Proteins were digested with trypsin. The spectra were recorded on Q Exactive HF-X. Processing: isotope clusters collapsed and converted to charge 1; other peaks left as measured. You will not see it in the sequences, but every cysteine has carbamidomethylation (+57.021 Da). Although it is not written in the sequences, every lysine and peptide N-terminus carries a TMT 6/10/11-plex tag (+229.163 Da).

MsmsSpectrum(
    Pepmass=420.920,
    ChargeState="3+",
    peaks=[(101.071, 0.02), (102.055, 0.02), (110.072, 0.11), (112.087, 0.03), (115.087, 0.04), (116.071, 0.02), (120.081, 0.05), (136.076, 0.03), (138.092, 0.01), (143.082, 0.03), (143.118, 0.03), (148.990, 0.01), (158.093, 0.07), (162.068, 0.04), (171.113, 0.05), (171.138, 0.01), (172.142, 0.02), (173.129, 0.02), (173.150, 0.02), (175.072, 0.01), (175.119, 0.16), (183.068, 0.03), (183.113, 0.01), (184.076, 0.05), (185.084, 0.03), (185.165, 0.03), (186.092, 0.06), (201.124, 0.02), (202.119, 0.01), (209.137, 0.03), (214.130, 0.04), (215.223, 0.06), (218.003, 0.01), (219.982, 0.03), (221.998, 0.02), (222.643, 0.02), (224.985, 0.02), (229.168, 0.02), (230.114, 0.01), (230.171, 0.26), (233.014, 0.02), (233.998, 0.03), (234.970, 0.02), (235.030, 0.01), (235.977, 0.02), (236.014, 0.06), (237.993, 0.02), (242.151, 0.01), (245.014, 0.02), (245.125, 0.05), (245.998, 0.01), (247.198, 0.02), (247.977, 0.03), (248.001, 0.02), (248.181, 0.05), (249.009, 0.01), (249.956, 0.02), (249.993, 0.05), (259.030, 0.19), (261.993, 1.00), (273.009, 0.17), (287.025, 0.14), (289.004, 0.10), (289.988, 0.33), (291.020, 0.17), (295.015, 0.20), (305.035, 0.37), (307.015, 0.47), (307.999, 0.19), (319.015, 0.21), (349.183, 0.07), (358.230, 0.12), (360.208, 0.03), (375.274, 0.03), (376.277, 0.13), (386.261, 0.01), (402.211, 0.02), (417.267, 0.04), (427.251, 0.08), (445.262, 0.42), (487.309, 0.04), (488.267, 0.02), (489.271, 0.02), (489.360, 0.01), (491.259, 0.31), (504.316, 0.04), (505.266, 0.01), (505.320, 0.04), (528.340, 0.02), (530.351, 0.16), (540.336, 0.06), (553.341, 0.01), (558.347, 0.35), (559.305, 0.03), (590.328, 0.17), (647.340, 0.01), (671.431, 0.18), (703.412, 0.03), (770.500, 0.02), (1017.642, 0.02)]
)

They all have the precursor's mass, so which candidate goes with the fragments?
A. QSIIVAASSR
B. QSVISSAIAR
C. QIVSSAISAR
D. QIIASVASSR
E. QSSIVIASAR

The answer is A.

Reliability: 0.99
Peak identities: 101.071 [immonium Q]; 112.087 [immonium R-NH3]; 158.093 [y1-NH3]; 175.119 [y1]; 230.114 [int AAS]; 230.171 [whole tag]; 242.151 [int VAA]; 245.125 [y2-NH3]; 349.183 [y3]; 358.230 [b1]; 402.211 [y4-H2O]; 417.267 [a2]; 427.251 [b2-H2O]; 445.262 [b2]; 491.259 [y5]; 530.351 [a3]; 540.336 [b3-H2O]; 558.347 [b3]; 590.328 [y6]; 671.431 [b4]; 703.412 [y7]; 770.500 [b5]